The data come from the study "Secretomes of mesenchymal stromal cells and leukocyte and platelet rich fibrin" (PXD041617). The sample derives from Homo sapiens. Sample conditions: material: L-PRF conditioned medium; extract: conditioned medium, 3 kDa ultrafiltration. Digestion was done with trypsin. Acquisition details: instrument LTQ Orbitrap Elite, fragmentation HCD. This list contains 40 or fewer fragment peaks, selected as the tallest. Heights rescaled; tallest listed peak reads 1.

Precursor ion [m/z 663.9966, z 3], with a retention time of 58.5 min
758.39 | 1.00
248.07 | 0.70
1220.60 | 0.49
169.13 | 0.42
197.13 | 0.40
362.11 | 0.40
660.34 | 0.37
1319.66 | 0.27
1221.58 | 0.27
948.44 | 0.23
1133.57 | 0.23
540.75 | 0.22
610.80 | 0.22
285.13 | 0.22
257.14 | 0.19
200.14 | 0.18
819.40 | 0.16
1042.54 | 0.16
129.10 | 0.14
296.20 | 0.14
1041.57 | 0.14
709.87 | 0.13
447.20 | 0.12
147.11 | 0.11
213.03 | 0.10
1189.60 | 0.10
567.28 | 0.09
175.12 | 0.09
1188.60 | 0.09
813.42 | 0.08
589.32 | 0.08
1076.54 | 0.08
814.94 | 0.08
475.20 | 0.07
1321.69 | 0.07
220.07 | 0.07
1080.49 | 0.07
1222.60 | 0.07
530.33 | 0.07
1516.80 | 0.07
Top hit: SC(+57.02)NIPVVSGKEC(+57.02)EEIIR
Estimated confidence: 0.99
Modifications: carbamidomethylation on C2 and carbamidomethylation on C12
Chemical formula: C82H140N24O29S2
Error: +1.0 ppm
Share of listed intensity explained: 73%
Protein: Fibrinogen beta chain (FGB, P02675)
Protein positions: 230-246
Organism: Homo sapiens
Observed mass: 1988.968 Da
Order not shown by the fragments: S1-C2, C12-E13, E14-I16
Marked peaks: 758.39 (y_13^2), 248.07 (b_2), 1220.60 (y_10), 169.13 (PV-CO internal), 197.13 (PV internal), 362.11 (b_3), 660.34 (y_11^2), 1319.66 (y_11), 948.44 (y_7), 1133.57 (y_9), 610.80 (y_10^2), 819.40 (y_6), 1042.54 (b_10), 296.20 (PVV internal), 709.87 (y_12^2), 447.20 (a_4), 567.28 (y_9^2), 175.12 (y_1), 1076.54 (y_8), 814.94 (y_14^2), 475.20 (b_4), 220.07 (a_2), 530.33 (y_4)